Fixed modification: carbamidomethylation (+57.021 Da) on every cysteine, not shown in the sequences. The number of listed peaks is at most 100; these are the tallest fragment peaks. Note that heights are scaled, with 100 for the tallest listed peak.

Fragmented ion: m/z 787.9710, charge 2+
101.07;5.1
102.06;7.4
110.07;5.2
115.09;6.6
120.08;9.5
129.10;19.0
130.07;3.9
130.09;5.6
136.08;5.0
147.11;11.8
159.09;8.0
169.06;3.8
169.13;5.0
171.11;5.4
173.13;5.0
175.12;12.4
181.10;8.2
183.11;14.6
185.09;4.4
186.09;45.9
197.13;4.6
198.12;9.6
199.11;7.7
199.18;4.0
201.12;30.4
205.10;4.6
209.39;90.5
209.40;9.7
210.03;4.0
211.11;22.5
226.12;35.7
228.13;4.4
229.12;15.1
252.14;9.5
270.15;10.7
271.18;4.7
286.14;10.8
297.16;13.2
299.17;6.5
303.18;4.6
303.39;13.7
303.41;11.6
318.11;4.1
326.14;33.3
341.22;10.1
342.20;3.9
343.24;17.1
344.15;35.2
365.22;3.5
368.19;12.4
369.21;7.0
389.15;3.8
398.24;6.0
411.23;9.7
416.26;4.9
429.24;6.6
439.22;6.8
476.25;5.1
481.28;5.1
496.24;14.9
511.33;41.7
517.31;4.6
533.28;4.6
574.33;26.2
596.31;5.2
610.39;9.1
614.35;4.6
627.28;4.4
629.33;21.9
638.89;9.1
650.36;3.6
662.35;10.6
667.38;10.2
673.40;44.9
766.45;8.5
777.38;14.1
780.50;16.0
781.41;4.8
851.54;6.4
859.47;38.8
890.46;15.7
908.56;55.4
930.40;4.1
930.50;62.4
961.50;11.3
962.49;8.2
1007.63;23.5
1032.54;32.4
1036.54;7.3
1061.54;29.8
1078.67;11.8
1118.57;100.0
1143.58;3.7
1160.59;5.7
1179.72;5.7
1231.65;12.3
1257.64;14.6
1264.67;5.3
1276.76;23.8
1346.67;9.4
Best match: ANLPTAVGAGIVPAPVK (0.99)
Error: +5.2 ppm | Bonds covered: 12 of 16 | Neutral mass: 1573.927 Da | Order not shown by the fragments: A1-N2, G10-I11, P13-A14, P15-V16
Ion assignments: 129.10 = y1-H2O; 130.09 = y1-NH3; 147.11 = y1; 169.06 = b2-NH3; 186.09 = b2; 228.13 = AVG internal; 252.14 = PTA-H2O internal; 270.15 = PTA internal; 271.18 = a3; 299.17 = b3; 341.22 = AGIV internal; 343.24 = y3; 365.22 = VPAP internal; 369.21 = PTAV internal; 511.33 = y5; 610.39 = y6; 638.89 = y14++; 650.36 = b7-NH3; 667.38 = b7; 780.50 = y8; 851.54 = y9; 908.56 = y10; 1007.63 = y11; 1078.67 = y12; 1179.72 = y13; 1276.76 = y14
Apparently also in the isolation window: EVDIGMAADVGTLQR, 2+, precursor 787.90. Ions: 175.12 = y1; 229.12 = b2; 303.18 = y2; 344.15 = b3; 416.26 = y3; 517.31 = y4; 574.33 = y5; 673.40 = y6; 859.47 = y8; 930.50 = y9; 1061.54 = y10; 1118.57 = y11; 1231.65 = y12; 1346.67 = y13

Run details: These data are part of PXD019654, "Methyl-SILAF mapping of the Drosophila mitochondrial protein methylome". Species of origin: Drosophila melanogaster. Proteolysis: trypsin. Fragmented by HCD.